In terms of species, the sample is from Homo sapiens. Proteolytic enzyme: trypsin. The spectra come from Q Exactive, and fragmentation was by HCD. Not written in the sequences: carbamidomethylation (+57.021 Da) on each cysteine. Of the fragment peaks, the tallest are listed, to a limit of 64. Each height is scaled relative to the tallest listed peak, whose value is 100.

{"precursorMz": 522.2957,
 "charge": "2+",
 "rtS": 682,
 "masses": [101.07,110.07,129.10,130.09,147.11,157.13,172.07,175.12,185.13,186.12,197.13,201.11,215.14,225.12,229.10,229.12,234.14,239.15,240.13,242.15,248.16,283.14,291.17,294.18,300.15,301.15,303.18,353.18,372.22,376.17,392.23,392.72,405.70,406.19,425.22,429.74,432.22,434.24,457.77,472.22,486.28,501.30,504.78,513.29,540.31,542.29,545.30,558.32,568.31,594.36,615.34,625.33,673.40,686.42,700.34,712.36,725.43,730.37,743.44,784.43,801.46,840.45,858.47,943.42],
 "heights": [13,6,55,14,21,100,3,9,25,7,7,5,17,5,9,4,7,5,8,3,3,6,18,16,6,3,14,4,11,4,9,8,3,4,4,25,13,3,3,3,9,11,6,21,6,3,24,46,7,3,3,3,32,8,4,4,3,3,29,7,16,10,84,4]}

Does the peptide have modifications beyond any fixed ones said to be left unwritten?
No, nothing to report.

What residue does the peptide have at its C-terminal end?
R (arginine).

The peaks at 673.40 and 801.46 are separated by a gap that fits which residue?
The gap is 128.06, which matches glutamine (Q), residue mass 128.06.

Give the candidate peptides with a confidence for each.
ELQKLEQR
Match probability: 0.99

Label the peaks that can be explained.
175.12 y1
303.18 y2
432.22 y3
545.30 y4
673.40 y5
801.46 y6
457.77 y7 2+
784.43 y6-NH3
392.23 y6-H2O 2+
392.72 y6-NH3 2+
225.12 b2-H2O
353.18 b3-H2O
594.36 b5-H2O
215.14 a2
513.29 precursor-H2O 2+
101.07 immonium Q

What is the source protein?
Serine/threonine-protein kinase TAO3 (TAOK3, Q9H2K8), residues 827 to 834.